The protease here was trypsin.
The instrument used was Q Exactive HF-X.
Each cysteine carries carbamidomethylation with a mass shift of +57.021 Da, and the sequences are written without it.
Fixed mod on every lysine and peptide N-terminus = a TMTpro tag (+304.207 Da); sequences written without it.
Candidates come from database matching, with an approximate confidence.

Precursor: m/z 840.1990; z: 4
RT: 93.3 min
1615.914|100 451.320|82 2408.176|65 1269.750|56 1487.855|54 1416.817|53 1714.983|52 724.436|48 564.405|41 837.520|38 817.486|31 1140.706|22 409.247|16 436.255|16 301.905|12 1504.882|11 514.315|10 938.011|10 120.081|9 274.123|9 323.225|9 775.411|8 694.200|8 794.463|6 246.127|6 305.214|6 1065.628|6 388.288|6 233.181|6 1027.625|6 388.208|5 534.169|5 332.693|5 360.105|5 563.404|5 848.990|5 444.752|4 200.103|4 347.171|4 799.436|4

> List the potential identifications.
RIQDPLIEFAQVCSSDEDILCLK
Estimated confidence: 0.99
Alternative assignments: n/a

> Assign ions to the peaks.
451.320 → y1
564.405 → y2
724.436 → y3
837.520 → y4
1065.628 → y6
817.486 → b4
409.247 → b4²⁺
1027.625 → b6
514.315 → b6²⁺
1140.706 → b7
1269.750 → b8
1416.817 → b9
1487.855 → b10
1615.914 → b11
1714.983 → b12
938.011 → b13²⁺
2408.176 → b18
848.990 → b12-H2O²⁺
200.103 → AQ internal
246.127 → LC-CO internal
274.123 → LC internal
347.171 → FAQ internal
360.105 → DED internal
120.081 → immonium F
305.214 → cleaved tag

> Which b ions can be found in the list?
b4, b6, b7, b8, b9, b10, b11, b12, b13 and b18.

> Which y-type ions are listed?
y1, y2, y3, y4 and y6.

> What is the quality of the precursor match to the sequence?
Computed m/z 840.1974, giving +1.9 ppm error.